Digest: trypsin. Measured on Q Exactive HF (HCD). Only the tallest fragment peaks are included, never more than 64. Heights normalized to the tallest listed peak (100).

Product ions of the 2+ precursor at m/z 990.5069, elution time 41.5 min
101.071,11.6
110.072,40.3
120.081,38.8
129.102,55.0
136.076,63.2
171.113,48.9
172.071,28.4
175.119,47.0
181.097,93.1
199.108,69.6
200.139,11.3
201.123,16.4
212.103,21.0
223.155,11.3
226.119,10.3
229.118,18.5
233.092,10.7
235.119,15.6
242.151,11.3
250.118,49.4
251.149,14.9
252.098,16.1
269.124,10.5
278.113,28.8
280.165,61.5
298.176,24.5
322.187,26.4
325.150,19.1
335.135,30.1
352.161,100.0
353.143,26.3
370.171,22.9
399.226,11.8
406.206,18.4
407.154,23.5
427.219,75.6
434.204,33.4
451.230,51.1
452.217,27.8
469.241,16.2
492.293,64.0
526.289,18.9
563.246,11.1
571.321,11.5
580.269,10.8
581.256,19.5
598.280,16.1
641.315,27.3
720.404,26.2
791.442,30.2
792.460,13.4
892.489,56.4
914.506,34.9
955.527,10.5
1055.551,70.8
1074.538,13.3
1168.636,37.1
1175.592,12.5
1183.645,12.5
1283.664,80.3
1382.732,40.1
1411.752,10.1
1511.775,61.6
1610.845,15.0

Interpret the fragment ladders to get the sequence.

The neutral mass is 1978.999 Da for the 2+ precursor at m/z 990.5069.

Stepping through the y ions from the C-terminus, beginning from water plus a proton (19.018):
y1 175.119: +156.101 = R
y2 322.187: +147.068 = F
y4 492.293: +170.106 = a gap that fits A + V, or G + L/I (order open)
y(n) 720.404: +228.111 = a gap that fits D + L/I, or E + V, or M + P (order open)
y(n) 791.442: +71.038 = A
y(n) 892.489: +101.047 = T
y(n) 1055.551: +163.062 = Y
y(n) 1168.636: +113.085 = L/I
y(n) 1283.664: +115.028 = D
y(n) 1382.732: +99.068 = V
y(n) 1511.775: +129.043 = E
y(n) 1610.845: +99.070 = V
Step from the last y ion to MH+: 369.16 = a gap (residues unknown)

Take a proton (1.007) as the start and read the b series from the N-terminus:
b2 172.071: +171.064 = a gap that fits G + N (order open)
b3 269.124: +97.053 = P
b4 370.171: +101.047 = T
b5 469.241: +99.070 = V
b6 598.280: +129.039 = E

These steps get as far as [gap 171.064]PTVEVDLYTA[gap 228.111][gap 170.106]FR, leaving the gaps open. I and L are not distinguished.

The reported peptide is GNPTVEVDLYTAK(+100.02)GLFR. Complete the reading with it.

171.064 Da is GN, whose residues add up to 171.064.
228.111 Da is K(+100.02), whose residues add up to 228.111.
170.106 Da is GL, whose residues add up to 170.106.
Total: 1979.000 Da calculated, 1978.999 Da from the precursor.

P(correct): 99%
Ions assigned:
352.16,b4-H2O
181.10,int(PT-H2O)
1283.66,y10
427.22,int(PTVE)
1055.55,y8
199.11,int(PT)
492.29,y4
136.08,immonium Y
1511.78,y12
280.17,int(PTV-H2O)
892.49,y7
451.23,b5-H2O
171.11,int(GL)
175.12,y1
1382.73,y11
120.08,immonium F
1168.64,y9
791.44,y6
172.07,b2
452.22,b5-NH3
641.32,int(PTVEVD)
322.19,y2
353.14,b4-NH3
720.40,y5
298.18,int(PTV)
370.17,b4
212.10,int(NP)
581.26,b6-NH3
526.29,int(PTVEV)
229.12,int(VE)
201.12,int(TV)
469.24,b5
252.10,b3-NH3
598.28,b6
1610.85,y13
399.23,int(K(+100.02)GL)
580.27,b6-H2O
269.12,b3